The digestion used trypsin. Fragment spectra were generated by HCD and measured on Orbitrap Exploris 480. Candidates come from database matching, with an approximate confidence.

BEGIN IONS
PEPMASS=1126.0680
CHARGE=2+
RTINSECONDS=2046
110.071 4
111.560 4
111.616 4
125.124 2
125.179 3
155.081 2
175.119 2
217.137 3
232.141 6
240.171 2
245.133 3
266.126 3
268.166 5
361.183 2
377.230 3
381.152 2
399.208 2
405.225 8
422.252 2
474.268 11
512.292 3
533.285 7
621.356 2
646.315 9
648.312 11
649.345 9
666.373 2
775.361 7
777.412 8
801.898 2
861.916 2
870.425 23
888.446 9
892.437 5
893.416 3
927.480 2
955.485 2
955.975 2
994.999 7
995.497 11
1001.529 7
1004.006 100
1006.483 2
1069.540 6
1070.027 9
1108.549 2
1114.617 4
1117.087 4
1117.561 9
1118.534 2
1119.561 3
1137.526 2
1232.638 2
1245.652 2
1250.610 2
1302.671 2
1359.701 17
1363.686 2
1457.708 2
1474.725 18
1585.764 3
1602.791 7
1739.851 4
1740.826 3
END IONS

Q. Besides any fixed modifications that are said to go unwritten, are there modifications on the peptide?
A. Yes. Modification(s): oxidation on P7 and oxidation on M11.

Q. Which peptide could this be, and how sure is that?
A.
- IMPGIHP(+15.99)NGGM(+15.99)IIIEGDIEGR (good)

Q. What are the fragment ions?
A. 175.119 (y1+), 232.141 (y2+), 361.183 (y3+), 474.268 (y4+), 646.315 (y6+), 775.361 (y7+), 888.446 (y8+), 1001.529 (y9+), 1114.617 (y10+), 1602.791 (y15+), 801.898 (y15++), 1739.851 (y16+), 870.425 (y16++), 955.485 (y18++), 1004.006 (y19++), 1069.540 (y20++), 245.133 (b2+), 399.208 (b4+), 512.292 (b5+), 649.345 (b6+), 1137.526 (b11+), 1250.610 (b12+), 1363.686 (b13+), 1585.764 (y15-NH3+), 861.916 (y16-NH3++), 994.999 (y19-H2O++), 995.497 (y19-NH3++), 217.137 (a2+), 621.356 (a6+), 1117.561 (parent-NH3++), 155.081 (internal-PG), 268.166 (internal-PGI), 405.225 (internal-PGIH), 110.071 (H immonium)

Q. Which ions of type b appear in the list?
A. b2, b4, b5, b6, b11, b12 and b13.

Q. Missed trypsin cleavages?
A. No, none.

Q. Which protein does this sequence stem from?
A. Tungsten-containing formylmethanofuran dehydrogenase 2 subunit C (fwdC, P0CW42, Methanococcus maripaludis), residues 176 to 196.

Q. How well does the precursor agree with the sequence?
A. Computed m/z 1126.0641, giving +3.5 ppm error.